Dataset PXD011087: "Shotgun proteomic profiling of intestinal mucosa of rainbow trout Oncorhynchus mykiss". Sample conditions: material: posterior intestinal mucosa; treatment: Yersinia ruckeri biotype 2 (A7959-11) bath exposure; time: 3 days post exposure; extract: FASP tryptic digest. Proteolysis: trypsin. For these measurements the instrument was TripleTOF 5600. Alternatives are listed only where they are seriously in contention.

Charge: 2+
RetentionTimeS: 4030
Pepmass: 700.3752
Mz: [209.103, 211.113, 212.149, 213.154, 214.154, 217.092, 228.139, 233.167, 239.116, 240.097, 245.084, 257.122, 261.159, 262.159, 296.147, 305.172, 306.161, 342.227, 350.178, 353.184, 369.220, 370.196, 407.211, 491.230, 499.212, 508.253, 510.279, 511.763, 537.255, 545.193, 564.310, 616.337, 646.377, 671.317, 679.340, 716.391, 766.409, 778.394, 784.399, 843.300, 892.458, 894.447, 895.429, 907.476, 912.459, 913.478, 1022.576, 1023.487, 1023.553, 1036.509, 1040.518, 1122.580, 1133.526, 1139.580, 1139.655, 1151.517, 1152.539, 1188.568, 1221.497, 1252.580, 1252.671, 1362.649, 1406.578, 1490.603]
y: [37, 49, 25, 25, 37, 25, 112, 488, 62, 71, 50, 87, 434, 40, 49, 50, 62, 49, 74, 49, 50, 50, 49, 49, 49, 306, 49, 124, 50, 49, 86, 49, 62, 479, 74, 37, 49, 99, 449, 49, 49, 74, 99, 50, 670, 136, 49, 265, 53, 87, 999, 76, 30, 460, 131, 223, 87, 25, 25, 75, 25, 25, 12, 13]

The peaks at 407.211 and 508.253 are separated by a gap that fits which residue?
The two peaks differ by 101.042; this matches threonine (T), residue mass 101.048.

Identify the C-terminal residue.
R = arginine.

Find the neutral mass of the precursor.
Using (m/z − 1.00728) × 2, the mass is 1398.736 Da.

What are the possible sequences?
{"FLVQQLYTTMR": 0.99}

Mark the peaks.
233.167 (a2), 257.122 (int(QQ)), 261.159 (b2), 306.161 (y2), 407.211 (y3), 491.230 (y4-NH3), 508.253 (y4), 671.317 (y5), 784.399 (y6), 894.447 (y7-H2O), 895.429 (y7-NH3), 912.459 (y7), 1023.487 (y8-NH3), 1040.518 (y8), 1139.580 (y9), 1252.671 (y10)

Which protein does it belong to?
Calcium uniporter protein (A0A8K9V0Y8), residues 298 to 308 (shared; other genes: 2).